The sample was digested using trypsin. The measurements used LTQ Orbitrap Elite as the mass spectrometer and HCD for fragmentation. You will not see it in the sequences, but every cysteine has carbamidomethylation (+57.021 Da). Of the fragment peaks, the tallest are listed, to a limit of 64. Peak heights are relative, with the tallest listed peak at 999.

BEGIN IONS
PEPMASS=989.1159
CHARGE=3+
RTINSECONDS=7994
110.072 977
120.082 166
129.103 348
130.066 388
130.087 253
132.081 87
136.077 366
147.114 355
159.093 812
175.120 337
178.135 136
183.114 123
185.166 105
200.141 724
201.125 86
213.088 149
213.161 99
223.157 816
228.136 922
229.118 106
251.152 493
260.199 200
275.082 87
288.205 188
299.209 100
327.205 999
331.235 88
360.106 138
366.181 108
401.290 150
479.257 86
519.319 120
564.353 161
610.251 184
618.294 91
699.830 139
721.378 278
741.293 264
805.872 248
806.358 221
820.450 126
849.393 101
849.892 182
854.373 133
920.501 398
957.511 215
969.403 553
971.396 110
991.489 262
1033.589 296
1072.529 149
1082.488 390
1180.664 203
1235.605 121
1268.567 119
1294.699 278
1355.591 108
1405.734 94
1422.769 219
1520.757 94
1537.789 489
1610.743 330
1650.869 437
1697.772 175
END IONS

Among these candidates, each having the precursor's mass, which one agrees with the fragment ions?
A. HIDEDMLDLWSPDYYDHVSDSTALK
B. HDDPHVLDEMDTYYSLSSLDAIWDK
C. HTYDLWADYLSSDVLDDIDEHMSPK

A fits best. Count of matched b and y ions: 25 for A, 1 for B and 2 for C.

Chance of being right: 0.99
Peak assignments: [(147.114, "y1"), (260.199, "y2"), (331.235, "y3"), (519.319, "y5"), (721.378, "y7"), (820.450, "y8"), (957.511, "y9"), (479.257, "y9++"), (1072.529, "y10"), (1235.605, "y11"), (618.294, "y11++"), (699.830, "y12++"), (1610.743, "y14"), (805.872, "y14++"), (1697.772, "y15"), (849.393, "y15++"), (251.152, "b2"), (366.181, "b3"), (610.251, "b5"), (741.293, "b6"), (854.373, "b7"), (969.403, "b8"), (1082.488, "b9"), (1268.567, "b10"), (1355.591, "b11"), (129.103, "y1-H2O"), (130.087, "y1-NH3"), (223.157, "a2"), (201.125, "ID-CO internal"), (213.088, "PD internal"), (229.118, "ID internal"), (360.106, "DED internal"), (110.072, "immonium H"), (136.077, "immonium Y"), (159.093, "immonium W"), (849.892, "y15++ 13C")]